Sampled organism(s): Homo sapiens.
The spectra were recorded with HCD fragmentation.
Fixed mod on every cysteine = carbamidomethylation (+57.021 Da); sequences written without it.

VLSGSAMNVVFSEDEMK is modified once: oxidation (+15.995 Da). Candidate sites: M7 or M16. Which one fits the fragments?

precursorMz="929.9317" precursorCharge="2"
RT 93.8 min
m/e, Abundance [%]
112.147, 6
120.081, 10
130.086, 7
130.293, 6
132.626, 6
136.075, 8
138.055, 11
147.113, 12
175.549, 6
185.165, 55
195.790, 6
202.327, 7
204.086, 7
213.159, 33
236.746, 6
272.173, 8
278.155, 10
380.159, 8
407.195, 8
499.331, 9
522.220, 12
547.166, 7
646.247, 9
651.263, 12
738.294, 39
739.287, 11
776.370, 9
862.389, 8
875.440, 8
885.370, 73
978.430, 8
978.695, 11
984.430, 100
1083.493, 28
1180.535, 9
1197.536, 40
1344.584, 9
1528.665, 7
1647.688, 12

Modified at M7: VLSGSAM[Oxidation]NVVFSEDEMK. M7, not M16, is consistent with y7 at 885.370, y8 at 984.430 and y10 at 1197.536.

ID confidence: 0.99
Ions assigned: immonium F (120.081), y1-NH3 (130.086), y1 (147.113), a2 (185.165), b2 (213.159), y2 (278.155), y3 (407.195), y4 (522.220), y5 (651.263), y6 (738.294), b8 (776.370), b9 (875.440), y7 (885.370), y8 (984.430), y9 (1083.493), y10-NH3 (1180.535), y10 (1197.536), y11 (1344.584)